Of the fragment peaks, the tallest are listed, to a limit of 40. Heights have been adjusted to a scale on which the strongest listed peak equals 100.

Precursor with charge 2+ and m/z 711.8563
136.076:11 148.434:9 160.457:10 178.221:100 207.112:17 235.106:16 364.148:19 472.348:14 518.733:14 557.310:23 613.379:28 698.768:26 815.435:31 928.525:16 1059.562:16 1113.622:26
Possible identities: {"AYEMLSDPVK(gg)R": "99%"}
Mods: a diglycine remnant of ubiquitin on K10 | Chemical formula: C61H99N17O20S | Precursor mass error: +0.5 ppm | Matched intensity: 41% | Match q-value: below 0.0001 | From protein: DnaJ homolog subfamily C member 2 (DNAJC2, Q99543) | Position in protein: 144-154 | Measured neutral mass: 1421.698 Da | Residues the ladder does not order: A1-Y2, S6-D7, P8-R11
Matched peaks: imm. Y (136.076) | a2 (207.112) | b2 (235.106) | b3 (364.148) | y4 (613.379) | y6 (815.435) | y7 (928.525) | y8 (1059.562)

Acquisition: Species: Homo sapiens. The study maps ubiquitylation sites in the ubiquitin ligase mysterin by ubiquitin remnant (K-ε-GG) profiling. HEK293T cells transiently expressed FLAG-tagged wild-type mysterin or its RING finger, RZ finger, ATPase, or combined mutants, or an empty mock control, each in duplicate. Sample details: strain: HEK293T; material: cells; genotype: mysterin RING finger and RZ finger mutant (H4014N/H4509A) overexpression; extract: K-ε-GG ubiquitin remnant peptide enrichment. Enzyme used for proteolysis: trypsin. Acquired on Orbitrap Fusion Lumos with HCD.